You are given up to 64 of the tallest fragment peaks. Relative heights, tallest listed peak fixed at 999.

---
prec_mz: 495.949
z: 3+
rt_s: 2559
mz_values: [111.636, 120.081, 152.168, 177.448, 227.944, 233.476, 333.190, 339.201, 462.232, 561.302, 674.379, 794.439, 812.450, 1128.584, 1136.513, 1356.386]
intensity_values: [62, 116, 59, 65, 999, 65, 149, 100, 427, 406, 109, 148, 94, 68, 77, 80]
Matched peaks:
333.190	y3
462.232	y4
561.302	y5
674.379	y6
339.201	b3
812.450	b8
794.439	b8-H2O
Match: IPQISTATLVEASR (probable, 90%)
Modifications: none | Theoretical neutral mass: 1484.8199 Da | Backbone bonds with an ion: 5 of 13 | Precursor neutral mass: 1484.825 Da | Residues the ladder does not order: I1-Q3, I4-T8, A12-R14

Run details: The study's record names Mus musculus and Heterocephalus glaber. The sample: extract: in-gel tryptic digest. The digest was prepared with trypsin. Fragmentation was carried out by HCD, with Orbitrap Exploris 480 as the instrument.